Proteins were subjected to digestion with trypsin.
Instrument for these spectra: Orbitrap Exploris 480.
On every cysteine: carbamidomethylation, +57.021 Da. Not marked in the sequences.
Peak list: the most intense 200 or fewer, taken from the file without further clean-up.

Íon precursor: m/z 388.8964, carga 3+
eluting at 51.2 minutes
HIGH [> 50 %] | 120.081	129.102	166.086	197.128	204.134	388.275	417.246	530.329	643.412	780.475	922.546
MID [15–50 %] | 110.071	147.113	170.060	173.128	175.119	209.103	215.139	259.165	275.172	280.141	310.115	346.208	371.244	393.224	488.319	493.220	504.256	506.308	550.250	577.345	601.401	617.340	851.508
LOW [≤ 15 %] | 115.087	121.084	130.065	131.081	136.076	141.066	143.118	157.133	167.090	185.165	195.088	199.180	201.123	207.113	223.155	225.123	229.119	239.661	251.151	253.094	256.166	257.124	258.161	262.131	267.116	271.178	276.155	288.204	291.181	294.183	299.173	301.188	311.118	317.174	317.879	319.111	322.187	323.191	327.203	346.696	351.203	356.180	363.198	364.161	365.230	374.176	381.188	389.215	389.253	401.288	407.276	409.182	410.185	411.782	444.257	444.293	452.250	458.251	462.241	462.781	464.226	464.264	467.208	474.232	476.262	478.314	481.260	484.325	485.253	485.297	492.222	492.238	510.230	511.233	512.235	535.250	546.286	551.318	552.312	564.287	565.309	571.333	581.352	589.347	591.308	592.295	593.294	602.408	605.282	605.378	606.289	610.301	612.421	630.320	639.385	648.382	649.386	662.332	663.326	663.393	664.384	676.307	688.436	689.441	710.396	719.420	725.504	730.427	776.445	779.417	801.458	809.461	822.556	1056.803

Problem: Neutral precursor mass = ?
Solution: The expression (m/z − 1.00728) × 3 evaluates to 1163.667 Da.

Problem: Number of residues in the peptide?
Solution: It contains 12 residues.

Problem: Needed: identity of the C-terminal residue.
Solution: That is lysine (K).

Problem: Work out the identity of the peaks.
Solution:
- 147.113: y1
- 204.134: y2
- 275.172: y3
- 346.208: y4
- 417.246: y5
- 530.329: y6
- 643.412: y7
- 780.475: y8
- 851.508: y9
- 922.546: y10
- 129.102: y1-H2O
- 225.123: b2-H2O
- 504.256: b5-H2O
- 617.340: b6-H2O
- 730.427: b7-H2O
- 801.458: b8-H2O
- 215.139: a2
- 256.166: internal LAA
- 280.141: internal AAH
- 322.187: internal AHI
- 327.203: internal IAAA
- 393.224: internal LAAH
- 110.071: immonium H
- 323.191: internal AHI iso1

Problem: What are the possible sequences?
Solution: ELAAHIIAAAGK 0.99

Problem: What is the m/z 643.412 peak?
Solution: The peak at m/z 643.412 belongs to y7, i.e. the last 7 residues (IIAAAGK), charge 1+.

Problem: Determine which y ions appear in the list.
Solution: y1, y2, y3, y4, y5, y6, y7, y8, y9 and y10.